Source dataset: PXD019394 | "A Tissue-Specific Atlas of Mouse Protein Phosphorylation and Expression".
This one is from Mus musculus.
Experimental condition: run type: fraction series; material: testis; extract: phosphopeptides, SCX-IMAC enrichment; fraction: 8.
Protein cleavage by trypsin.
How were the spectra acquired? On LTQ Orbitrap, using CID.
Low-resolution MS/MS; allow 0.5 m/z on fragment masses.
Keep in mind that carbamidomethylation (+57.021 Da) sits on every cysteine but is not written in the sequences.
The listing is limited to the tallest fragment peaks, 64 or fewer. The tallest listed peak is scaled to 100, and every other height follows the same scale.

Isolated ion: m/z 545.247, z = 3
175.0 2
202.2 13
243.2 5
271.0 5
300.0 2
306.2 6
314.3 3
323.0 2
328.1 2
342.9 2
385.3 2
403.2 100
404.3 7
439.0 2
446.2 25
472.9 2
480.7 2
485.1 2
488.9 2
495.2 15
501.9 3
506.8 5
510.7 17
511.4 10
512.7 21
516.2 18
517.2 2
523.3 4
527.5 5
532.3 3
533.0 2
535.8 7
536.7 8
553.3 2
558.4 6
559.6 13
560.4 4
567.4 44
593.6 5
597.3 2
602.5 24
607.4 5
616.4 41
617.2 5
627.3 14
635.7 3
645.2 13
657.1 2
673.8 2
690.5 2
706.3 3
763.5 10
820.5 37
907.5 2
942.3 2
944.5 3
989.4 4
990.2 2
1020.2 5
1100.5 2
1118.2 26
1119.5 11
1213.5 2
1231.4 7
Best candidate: LLHLDS(ph)DDEIPMR (secure)
PTMs: phosphorylation on S6; Matched intensity: 60%; Protein match: Centrosome and spindle pole associated protein 1 (Cspp1, B2RX88); Protein positions: 910-922; Protein's organism: Mus musculus; Order taken from the database: L1-H3, L4-D8
Peak identities:
ion	m/z
y3	403.2
b10-H3PO4^2	567.4
b10^2	616.4
b9	1118.2
b8-H3PO4^2	446.2
y4	516.2
b9-H3PO4^2	510.7
b8^2	495.2
y3^2	202.2
y5	645.2
b9^2	559.6
y3+i	404.3
b10	1231.4
y2	306.2
b8	989.4
y10^2	635.7
y4+i	517.2
y1	175.0
b10-H2O	1213.5
y5^2	323.0
b8+i	990.2